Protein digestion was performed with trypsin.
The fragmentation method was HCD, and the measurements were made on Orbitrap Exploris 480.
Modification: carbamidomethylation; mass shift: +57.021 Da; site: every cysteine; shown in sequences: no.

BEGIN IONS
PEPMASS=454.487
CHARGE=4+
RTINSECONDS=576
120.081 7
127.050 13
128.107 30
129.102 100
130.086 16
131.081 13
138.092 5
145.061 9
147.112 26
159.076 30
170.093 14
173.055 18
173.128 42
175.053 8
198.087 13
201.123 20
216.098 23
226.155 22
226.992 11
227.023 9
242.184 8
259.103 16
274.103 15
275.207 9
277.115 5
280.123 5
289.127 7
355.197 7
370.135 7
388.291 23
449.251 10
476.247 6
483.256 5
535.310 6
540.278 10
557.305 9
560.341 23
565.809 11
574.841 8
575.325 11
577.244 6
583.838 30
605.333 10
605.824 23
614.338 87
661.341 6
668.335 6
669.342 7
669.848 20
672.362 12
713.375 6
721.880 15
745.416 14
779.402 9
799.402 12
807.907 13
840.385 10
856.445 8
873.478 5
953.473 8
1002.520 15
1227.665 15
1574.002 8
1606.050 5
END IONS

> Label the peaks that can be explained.
m/z 129.102: y1-H2O
m/z 130.086: y1-NH3
m/z 131.081: int. TG-CO
m/z 145.061: int. GD-CO
m/z 147.112: y1
m/z 159.076: int. TG
m/z 173.055: int. GD
m/z 173.128: a2
m/z 198.087: int. SQ-H2O
m/z 201.123: b2
m/z 216.098: int. SQ
m/z 226.155: int. PK
m/z 242.184: int. LK
m/z 274.103: int. TGD
m/z 275.207: y2
m/z 355.197: int. PKE
m/z 388.291: y3
m/z 483.256: int. QPKE
m/z 540.278: int. PKEQG
m/z 560.341: y5
m/z 565.809: y10++
m/z 605.333: y11-H2O++
m/z 605.824: y11-NH3++
m/z 614.338: y11++
m/z 668.335: int. PKEQGQ
m/z 669.848: y12-NH3++
m/z 713.375: y13-NH3++
m/z 721.880: y13++
m/z 745.416: y7
m/z 779.402: y14++
m/z 799.402: y15-NH3++
m/z 807.907: y15++
m/z 856.445: y8-NH3
m/z 873.478: y8
m/z 1002.520: y9
m/z 1227.665: y11

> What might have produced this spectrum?
VTGDSQPKEQGQGDLKK (secure, 99%)

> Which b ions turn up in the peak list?
b2.